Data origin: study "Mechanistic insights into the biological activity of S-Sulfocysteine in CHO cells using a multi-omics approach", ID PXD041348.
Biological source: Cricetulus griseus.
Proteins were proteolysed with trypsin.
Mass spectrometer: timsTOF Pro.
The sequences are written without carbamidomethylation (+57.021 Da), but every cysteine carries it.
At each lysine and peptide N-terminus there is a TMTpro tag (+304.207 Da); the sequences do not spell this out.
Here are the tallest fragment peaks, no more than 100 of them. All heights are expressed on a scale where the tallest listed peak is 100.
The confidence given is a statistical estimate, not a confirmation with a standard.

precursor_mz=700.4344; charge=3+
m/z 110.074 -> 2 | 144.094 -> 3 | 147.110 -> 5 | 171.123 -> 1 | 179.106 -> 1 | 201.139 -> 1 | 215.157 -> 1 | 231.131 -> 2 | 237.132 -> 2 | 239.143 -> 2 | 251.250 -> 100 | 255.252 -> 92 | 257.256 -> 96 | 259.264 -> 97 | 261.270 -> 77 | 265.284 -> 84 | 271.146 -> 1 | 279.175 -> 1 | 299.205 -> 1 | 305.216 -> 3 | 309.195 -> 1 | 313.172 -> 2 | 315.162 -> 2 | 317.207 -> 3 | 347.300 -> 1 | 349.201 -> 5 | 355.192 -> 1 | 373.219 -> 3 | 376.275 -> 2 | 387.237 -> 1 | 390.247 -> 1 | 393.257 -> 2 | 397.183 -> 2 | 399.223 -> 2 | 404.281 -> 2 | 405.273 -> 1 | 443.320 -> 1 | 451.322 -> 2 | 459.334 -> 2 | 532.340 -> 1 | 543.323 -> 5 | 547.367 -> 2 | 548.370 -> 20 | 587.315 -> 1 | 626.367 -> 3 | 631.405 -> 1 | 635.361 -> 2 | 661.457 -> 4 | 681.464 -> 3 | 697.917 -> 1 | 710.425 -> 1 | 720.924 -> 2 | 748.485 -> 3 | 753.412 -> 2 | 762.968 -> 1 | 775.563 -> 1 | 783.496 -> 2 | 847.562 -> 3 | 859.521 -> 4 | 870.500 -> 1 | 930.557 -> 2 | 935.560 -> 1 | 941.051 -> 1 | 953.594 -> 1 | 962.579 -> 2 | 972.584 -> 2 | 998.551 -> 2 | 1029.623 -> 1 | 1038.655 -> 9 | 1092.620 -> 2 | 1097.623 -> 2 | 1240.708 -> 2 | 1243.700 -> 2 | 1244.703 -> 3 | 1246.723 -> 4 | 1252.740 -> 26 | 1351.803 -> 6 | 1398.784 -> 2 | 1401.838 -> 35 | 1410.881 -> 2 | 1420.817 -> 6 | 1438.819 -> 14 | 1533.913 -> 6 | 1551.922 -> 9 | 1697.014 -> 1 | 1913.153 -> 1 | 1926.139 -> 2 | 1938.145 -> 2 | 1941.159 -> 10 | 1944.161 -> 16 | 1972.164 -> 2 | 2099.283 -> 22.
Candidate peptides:
- VKSDVDVSLPK [0.90]
Molecular formula: C76[13C]21H166N16[15N]6O27 | Mass error: -0.3 ppm | Intensity explained: 16% | Bond coverage: 8 of 10 | Stretches of unproven order: K2-D4
Peak labels: y1 at 451.32 | y2 at 548.37 | y3 at 661.46 | y4 at 748.49 | y5 at 847.56 | y6 at 962.58 | b1 at 404.28 | b4 at 1038.66 | b6 at 1252.74 | b7 at 1351.80 | b8 at 1438.82 | b9 at 1551.92 | b8-18 at 1420.82 | b9-18 at 1533.91 | precursor at 2099.28 | tag ion at 305.22